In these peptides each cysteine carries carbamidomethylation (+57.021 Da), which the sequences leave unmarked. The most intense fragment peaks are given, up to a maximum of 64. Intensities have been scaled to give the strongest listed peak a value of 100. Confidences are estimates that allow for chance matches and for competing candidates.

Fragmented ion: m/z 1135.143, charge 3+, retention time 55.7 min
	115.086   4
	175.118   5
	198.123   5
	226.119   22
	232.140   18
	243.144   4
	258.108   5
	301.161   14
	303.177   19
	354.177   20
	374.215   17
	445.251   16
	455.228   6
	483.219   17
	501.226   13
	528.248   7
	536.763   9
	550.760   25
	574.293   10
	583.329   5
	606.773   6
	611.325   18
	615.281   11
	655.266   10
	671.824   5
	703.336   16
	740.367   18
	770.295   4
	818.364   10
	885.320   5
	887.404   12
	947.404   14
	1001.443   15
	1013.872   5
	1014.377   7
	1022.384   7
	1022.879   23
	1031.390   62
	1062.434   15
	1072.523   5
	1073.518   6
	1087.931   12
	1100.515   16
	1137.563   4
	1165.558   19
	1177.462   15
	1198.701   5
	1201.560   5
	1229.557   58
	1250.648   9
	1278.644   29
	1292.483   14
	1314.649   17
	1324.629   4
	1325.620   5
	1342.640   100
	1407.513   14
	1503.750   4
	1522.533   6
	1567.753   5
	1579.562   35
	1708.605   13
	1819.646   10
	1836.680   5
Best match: RGSPGGVEM[+15.9949]NVELPQQEGDDDDDEDEEAAAGR
P(correct): 99%
Next best: n/a
Calculated mass: 3402.4026 Da; Share of listed intensity explained: 92%; Cleavages seen: 25 of 31; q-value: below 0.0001; Protein match: BLOC-1-related complex subunit 6 (Borcs6, Q9D6W8); Protein's organism: Mus musculus; Neutral mass: 3402.407 Da
Explained peaks: 175.118: y1, 198.123: int PQ-CO, 226.119: int PQ, 232.140: y2, 258.108: int QE, 301.161: b3, 303.177: y3, 354.177: int PQQ, 374.215: y4, 445.251: y5, 483.219: int PQQE, 501.226: b10²⁺, 550.760: b11²⁺, 574.293: y6, 583.329: a7, 606.773: b12-NH3²⁺, 611.325: b7, 615.281: b12²⁺, 655.266: int PQQEGD, 671.824: b13²⁺, 703.336: y7, 740.367: b8, 818.364: y8, 887.404: b9, 947.404: y9, 1001.443: b10, 1022.384: y19-H2O²⁺, 1022.879: y19-NH3²⁺, 1031.390: y19²⁺, 1062.434: y10, 1072.523: a11, 1073.518: a11 13C, 1087.931: y20²⁺, 1100.515: b11, 1165.558: b12-CH4SO, 1177.462: y11, 1201.560: a12, 1229.557: b12, 1278.644: b13-CH4SO, 1292.483: y12, 1314.649: a13, 1324.629: b13-H2O, 1325.620: b13-NH3, 1342.640: b13, 1407.513: y13, 1503.750: b15-CH4SO, 1522.533: y14, 1567.753: b15, 1579.562: y15, 1708.605: y16, 1819.646: y17-NH3

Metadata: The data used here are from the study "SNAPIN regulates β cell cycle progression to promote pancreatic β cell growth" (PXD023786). Species sampled: Mus musculus. Sample details: strain: Min6; material: pancreatic beta cell line cells; treatment: anti-Flag pull-down; extract: Flag immunoprecipitation eluate. Enzyme: trypsin. For these measurements the instrument was Orbitrap Fusion Lumos and fragmentation was done by HCD.